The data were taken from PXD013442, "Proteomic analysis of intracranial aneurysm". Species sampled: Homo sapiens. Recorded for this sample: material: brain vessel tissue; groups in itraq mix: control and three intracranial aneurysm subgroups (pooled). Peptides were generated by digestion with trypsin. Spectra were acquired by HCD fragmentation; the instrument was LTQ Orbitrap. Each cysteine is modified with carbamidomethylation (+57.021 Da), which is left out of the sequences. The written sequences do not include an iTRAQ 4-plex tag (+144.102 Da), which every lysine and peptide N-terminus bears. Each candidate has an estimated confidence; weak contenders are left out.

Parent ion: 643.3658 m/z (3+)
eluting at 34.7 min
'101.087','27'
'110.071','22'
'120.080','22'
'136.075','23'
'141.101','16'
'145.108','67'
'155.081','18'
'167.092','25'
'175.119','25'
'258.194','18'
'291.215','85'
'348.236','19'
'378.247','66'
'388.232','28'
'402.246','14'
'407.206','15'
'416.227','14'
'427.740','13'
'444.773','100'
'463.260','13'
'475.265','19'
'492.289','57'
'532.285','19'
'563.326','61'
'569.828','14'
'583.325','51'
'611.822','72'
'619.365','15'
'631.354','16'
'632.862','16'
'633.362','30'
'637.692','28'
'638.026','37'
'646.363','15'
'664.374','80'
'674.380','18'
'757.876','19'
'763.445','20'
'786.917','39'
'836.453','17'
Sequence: IVSGKDYNVTANSK
Reliability: confident
Close rivals: none close
Modified residues: only the fixed ones | Formula: C76[13C]9H142N21[15N]3O26 | Calculated monoisotopic mass: 1927.0740 Da | Precursor error: +0.8 ppm | Intensity explained: 64% | Protein: L-lactate dehydrogenase A chain (LDHA, P00338) | Residues: 77-90 | Protein's organism: Homo sapiens
Explained peaks: {"136.08": "imm(Y)", "145.11": "intact tag", "258.19": "b1", "291.22": "y1", "378.25": "y2", "388.23": "internal KD", "444.77": "b6^2", "475.27": "y3-17", "492.29": "y3", "532.29": "internal SGKD", "563.33": "y4", "583.33": "b8^2", "632.86": "b9^2", "637.69": "precursor-17^3", "638.03": "precursor-17^3 isotope", "646.36": "y5-18", "664.37": "y5", "674.38": "b10-18^2", "763.45": "y6"}